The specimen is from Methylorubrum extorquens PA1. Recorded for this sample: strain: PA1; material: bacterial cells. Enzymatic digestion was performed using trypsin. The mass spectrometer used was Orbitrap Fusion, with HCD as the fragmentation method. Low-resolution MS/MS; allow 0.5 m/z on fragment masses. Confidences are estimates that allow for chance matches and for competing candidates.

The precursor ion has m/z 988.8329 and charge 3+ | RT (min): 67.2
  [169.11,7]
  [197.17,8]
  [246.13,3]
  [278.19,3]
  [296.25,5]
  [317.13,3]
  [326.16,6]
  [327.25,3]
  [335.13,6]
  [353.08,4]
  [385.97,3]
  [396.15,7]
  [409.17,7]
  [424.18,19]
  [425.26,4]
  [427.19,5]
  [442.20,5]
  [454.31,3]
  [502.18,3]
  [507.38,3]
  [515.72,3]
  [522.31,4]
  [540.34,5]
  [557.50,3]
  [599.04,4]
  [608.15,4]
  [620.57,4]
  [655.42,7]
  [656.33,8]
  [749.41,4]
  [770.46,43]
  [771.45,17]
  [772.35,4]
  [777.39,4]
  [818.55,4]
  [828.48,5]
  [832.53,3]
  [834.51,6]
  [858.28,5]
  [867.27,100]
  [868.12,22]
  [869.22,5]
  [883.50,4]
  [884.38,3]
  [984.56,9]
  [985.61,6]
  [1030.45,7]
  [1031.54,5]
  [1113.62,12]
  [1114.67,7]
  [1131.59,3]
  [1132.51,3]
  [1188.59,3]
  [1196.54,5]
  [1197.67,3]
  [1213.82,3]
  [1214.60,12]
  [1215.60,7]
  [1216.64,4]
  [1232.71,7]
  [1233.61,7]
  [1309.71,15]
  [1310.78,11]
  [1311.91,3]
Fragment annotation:
y2 246.13
y3 317.13
b10(2+) 515.72
a7 749.41
y7 770.46
y7 13C 771.45
b7 777.39
b17(2+) 828.48
b8 834.51
y17(2+) 867.27
y8 883.50
y9 984.56
y9 13C 985.61
b10 1030.45
b10 13C 1031.54
y10 1113.62
y10 13C 1114.67
b11 1131.59
b12-H2O 1214.60
b12 1232.71
b12 13C 1233.61
y12 1309.71
y12 13C 1310.78
Putative IDs:
1. (fo)-SQGPNHQGPVTTPPTGAPVETLPENIAAR: less likely